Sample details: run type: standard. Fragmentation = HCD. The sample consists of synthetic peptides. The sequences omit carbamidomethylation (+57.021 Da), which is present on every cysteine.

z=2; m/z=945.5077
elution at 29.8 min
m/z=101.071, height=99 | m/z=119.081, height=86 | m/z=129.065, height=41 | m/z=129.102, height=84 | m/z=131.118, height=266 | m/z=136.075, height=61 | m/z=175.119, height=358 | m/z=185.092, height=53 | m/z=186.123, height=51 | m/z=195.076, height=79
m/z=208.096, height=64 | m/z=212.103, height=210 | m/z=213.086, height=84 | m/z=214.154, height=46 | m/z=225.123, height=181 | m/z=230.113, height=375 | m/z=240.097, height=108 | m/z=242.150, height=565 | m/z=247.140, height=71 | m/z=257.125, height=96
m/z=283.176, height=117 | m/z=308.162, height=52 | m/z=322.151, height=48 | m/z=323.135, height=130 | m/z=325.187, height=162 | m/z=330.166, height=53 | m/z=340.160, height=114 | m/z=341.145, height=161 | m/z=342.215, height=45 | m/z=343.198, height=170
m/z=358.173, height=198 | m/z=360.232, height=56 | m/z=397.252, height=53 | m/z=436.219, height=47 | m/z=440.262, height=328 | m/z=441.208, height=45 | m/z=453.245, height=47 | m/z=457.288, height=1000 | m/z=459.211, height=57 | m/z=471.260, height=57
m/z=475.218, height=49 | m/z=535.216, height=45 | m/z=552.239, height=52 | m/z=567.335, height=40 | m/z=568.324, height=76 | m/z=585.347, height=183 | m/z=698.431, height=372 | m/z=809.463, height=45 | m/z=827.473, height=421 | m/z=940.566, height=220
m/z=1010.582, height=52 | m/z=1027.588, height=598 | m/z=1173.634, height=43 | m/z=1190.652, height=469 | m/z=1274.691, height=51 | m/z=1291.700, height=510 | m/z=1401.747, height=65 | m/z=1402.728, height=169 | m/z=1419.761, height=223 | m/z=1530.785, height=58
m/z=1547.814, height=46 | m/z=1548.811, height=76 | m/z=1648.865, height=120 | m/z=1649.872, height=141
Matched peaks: 175.119: y1 | 360.232: y3 | 457.288: y4 | 585.347: y5 | 698.431: y6 | 827.473: y7 | 1027.588: y9 | 1190.652: y10 | 1291.700: y11 | 1419.761: y12 | 1547.814: y13 | 1648.865: y14 | 242.150: b2 | 343.198: b3 | 471.260: b4 | 1530.785: b13 | 440.262: y4-NH3 | 568.324: y5-NH3 | 809.463: y7-H2O | 1173.634: y10-NH3 | 1401.747: y12-H2O | 1402.728: y12-NH3 | 225.123: b2-NH3 | 325.187: b3-H2O | 453.245: b4-H2O | 214.154: a2 | 186.123: int GK | 212.103: int QT-H2O | 230.113: int QT | 257.125: int QQ | 283.176: int PGK | 330.166: int SIE | 340.160: int QTQ-H2O | 358.173: int QTQ | 101.071: Q immonium | 136.075: Y immonium | 1548.811: y13 iso1 | 1649.872: y14 iso1
Top hit: LQTQQTYSIELQPGKR
Reliability: high, 99%
Other contenders: none
Molecular formula: C82H136N24O27; Calculated monoisotopic mass: 1889.0007 Da; Precursor neutral mass: 1889.001 Da; Residues whose order the peaks leave open: L1-Q2, S8-I9, G14-K15